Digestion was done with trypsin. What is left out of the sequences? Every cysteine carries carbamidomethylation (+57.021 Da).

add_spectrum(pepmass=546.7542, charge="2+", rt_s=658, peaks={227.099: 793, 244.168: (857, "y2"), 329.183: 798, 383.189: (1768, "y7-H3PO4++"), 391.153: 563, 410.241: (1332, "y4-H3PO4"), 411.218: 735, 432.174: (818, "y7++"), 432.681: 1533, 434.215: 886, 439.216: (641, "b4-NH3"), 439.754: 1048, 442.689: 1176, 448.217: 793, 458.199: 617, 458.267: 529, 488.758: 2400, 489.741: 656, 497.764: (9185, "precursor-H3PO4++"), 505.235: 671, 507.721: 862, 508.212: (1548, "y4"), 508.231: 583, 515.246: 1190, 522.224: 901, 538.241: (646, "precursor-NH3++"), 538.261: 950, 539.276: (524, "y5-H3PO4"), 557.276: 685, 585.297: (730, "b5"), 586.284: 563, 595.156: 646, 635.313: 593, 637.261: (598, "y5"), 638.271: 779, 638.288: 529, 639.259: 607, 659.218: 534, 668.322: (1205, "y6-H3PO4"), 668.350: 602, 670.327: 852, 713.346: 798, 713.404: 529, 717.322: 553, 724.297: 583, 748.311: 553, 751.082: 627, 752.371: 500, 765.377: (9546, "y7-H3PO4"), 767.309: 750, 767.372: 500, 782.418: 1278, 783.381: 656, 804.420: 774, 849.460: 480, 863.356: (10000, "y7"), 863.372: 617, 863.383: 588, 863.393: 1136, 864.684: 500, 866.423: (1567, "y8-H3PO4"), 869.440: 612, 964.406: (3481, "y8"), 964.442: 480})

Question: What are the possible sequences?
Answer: KTPEEPS(ph)PK (confident)

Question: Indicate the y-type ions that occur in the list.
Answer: y2, y4, y5, y7 and y8.